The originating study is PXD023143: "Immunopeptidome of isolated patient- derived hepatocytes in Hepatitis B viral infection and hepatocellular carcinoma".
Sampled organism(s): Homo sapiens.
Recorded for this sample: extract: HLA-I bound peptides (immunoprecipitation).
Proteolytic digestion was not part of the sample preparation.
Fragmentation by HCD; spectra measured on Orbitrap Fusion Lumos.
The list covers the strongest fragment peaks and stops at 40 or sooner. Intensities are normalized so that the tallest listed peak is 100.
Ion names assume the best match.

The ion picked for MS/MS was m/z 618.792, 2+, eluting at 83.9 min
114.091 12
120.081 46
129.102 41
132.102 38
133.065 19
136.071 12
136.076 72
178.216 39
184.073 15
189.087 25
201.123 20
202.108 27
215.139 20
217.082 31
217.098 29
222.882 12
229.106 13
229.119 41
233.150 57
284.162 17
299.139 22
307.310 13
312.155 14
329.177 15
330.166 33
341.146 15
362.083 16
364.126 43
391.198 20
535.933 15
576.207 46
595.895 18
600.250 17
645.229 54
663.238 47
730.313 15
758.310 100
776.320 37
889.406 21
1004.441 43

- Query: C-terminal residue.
  Residue: leucine or isoleucine (L/I).

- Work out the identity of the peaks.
  132.102 y1 +L, 233.150 y2 +T, 364.126 b3 +(-17.03)-QHD, 576.207 b5 +PD, 663.238 b6 +S, 776.320 b7 +I, 889.406 b8 +L, 1004.441 b9 +D, 114.091 y1-H2O, 215.139 y2-H2O, 330.166 y3-H2O, 645.229 b6-H2O, 758.310 b7-H2O, 189.087 internal DT-CO, 201.123 internal SI, 217.082 internal DT, 229.119 internal LD

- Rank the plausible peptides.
  (-17.03)-QHDPDSILDTL
Reliability: firm

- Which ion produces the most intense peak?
  The ion b7-H2O accounts for m/z 758.310: the first 7 residues (QHDPDSI), charge 1+ after loss of water.